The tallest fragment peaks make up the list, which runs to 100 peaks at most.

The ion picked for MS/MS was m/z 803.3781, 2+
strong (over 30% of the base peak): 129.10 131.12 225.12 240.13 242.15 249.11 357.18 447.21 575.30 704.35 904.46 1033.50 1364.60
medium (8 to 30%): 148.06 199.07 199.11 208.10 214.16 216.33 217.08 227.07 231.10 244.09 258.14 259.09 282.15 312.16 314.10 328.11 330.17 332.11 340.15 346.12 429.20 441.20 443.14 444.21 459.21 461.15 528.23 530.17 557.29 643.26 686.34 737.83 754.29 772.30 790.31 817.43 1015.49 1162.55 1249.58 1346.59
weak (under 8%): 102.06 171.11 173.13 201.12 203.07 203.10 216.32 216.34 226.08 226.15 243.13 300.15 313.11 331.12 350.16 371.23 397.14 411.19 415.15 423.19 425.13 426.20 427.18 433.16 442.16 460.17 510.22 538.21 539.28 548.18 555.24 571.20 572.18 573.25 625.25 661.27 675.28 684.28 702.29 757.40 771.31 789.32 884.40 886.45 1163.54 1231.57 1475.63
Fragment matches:
* 242.15 = b2
* 447.21 = y4
* 575.30 = y5
* 1364.60 = y12
* 904.46 = y8
* 225.12 = b2-NH3
* 357.18 = b3
* 249.11 = y2
* 704.35 = y6
* 240.13 = internal EK-H2O
* 1033.50 = y9
* 244.09 = internal QD
* 1249.58 = y11
* 258.14 = internal EK
* 817.43 = y7
* 314.10 = internal DSE-H2O
* 346.12 = internal SEE
* 1162.55 = y10
* 557.29 = y5-H2O
* 459.21 = internal EESI
* 330.17 = internal ESI
* 461.15 = internal DSEE
* 199.11 = internal PT
* 148.06 = y1
* 686.34 = y6-H2O
* 1346.59 = y12-H2O
* 340.15 = b3-NH3
* 737.83 = y13-H2O^2
* 217.08 = internal SE
* 332.11 = internal DSE
* 444.21 = b4
* 1015.49 = y9-H2O
* 429.20 = y4-H2O
* 328.11 = internal SEE-H2O
* 312.16 = internal ESI-H2O
* 199.07 = internal SE-H2O
* 214.16 = a2
* 772.30 = b7-NH3
* 282.15 = internal PTT-H2O
* 259.09 = internal EE
* 231.10 = y2-H2O
* 350.16 = y3
* 555.24 = b5-H2O
* 201.12 = internal SI
* 771.31 = b7-H2O
* 300.15 = internal PTT
* 573.25 = b5
* 886.45 = y8-H2O
* 1475.63 = y13-NH3
* 433.16 = internal SEES
* 427.18 = b4-NH3
* 203.07 = internal DS
* 789.32 = b7
* 331.12 = internal QDS
* 371.23 = internal IEK
* 203.10 = internal TT
* 171.11 = internal PT-CO
* 460.17 = internal QDSE
* 702.29 = b6
* 226.15 = internal KP
* 313.11 = internal QDS-H2O
* 243.13 = internal IE
* 102.06 = imm. E
* 684.28 = b6-H2O
* 426.20 = b4-H2O
* 173.13 = internal SI-CO
* 884.40 = b8-H2O
* 1231.57 = y11-H2O
Likeliest peptide: LQDSEESIEKPTTE [0.99]
Chemical formula: C66H108N16O30
Theoretical neutral mass: 1604.7417 Da
Precursor mass error: -0.0 ppm
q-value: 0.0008
Neutral mass: 1604.742 Da
Residues whose order the peaks leave open: L1-Q2

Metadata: The material is from Arabidopsis thaliana. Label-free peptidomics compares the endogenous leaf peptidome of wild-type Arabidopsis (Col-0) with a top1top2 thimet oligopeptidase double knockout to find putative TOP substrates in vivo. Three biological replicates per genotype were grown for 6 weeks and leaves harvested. Sample details: strain: Col-0; material: leaf (rosette); genotype: wild type; time: 6 weeks; extract: TCA/acetone extract, SCX peptide enrichment. The enzyme used for digestion was trypsin. The peptides were measured on Q Exactive HF-X.